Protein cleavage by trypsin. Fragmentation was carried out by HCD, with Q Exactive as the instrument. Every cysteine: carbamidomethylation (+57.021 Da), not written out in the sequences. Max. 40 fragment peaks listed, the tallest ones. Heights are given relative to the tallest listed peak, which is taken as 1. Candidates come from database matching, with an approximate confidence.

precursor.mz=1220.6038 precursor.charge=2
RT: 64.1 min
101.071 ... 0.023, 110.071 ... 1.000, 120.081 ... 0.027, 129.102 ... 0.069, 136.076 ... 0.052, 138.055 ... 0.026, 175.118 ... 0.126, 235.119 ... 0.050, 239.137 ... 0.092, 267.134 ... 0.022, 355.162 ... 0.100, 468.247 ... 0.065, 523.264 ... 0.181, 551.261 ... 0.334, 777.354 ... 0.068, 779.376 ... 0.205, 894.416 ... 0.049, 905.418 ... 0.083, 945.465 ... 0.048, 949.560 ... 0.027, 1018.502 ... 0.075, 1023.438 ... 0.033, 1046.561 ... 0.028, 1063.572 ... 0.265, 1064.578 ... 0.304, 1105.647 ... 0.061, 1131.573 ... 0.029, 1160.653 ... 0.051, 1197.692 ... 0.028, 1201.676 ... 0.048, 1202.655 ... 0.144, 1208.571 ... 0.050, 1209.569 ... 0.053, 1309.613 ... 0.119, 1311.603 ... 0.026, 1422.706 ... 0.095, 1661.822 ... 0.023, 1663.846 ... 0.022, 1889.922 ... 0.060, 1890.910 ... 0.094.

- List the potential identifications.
  1. HLYHPEQLITGKEDAANNYAR	99%

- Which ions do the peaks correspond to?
  * 110.071 = immonium H
* 779.376 = y7
* 523.264 = y4
* 175.118 = y1
* 1309.613 = y12
* 355.162 = int PEQ
* 1422.706 = y13
* 1890.910 = y17 iso1
* 905.418 = b7
* 1018.502 = b8
* 777.354 = b6
* 468.247 = int PEQL
* 1889.922 = y17
* 1209.569 = y11 iso1
* 136.076 = immonium Y
* 235.119 = int HP
* 1208.571 = y11
* 894.416 = y8
* 945.465 = y17^2
* 1023.438 = y9
* 1131.573 = b9
* 101.071 = immonium Q
* 1661.822 = b14
* 1663.846 = y15

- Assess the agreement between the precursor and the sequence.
  Theoretical m/z 1220.6038; mass error 0.0 ppm.

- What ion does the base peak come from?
  At m/z 110.071: immonium H, corresponding to the immonium ion of histidine.

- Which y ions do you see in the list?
  y1, y4, y7, y8, y9, y11, y12, y13, y15 and y17.